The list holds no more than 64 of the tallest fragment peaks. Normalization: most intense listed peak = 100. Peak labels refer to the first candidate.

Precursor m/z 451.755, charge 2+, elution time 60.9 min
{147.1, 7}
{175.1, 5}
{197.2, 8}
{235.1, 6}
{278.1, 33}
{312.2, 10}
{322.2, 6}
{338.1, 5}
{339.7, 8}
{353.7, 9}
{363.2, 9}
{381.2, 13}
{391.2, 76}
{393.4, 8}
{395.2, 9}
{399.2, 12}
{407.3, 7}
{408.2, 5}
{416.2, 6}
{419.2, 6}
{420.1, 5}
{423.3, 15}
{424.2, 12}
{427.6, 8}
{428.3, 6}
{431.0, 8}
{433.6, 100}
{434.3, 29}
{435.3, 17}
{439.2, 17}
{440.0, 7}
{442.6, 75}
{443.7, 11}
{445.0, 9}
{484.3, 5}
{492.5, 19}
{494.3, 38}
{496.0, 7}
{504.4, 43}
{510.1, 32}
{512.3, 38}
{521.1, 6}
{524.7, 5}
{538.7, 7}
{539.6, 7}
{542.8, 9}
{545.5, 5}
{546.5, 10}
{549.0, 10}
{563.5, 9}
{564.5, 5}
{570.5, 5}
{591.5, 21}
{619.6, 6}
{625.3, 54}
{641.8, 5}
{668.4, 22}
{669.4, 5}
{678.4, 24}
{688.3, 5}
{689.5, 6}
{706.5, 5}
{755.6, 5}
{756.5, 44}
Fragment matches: 391.2 = y3; 442.6 = precursor-H2O++; 625.3 = b6; 756.5 = b7; 504.4 = y4; 512.3 = b5; 494.3 = b5-H2O; 278.1 = y2; 678.4 = y6; 591.5 = y5; 381.2 = b4-H2O; 399.2 = b4; 312.2 = b3; 339.7 = y6++; 197.2 = a2; 147.1 = y1; 484.3 = a5
Candidates, best first: {"[Gln->pyro-Glu]-QISSIIMK": 0.99}
Modifications: cyclisation to pyroglutamate on the N-terminus
Monoisotopic mass: 901.4943 Da
Bond coverage: 6 of 7
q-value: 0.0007
Protein's organism: Butyrivibrio fibrisolvens
Order not fixed by the main ion series: Q1-I2

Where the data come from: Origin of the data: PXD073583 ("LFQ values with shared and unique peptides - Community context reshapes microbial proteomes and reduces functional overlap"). Conditions of this sample: medium: YCFA medium. Protease used: trypsin. Fragmentation was done with CID. Fragments were measured at unit resolution, so match them within 0.5 m/z.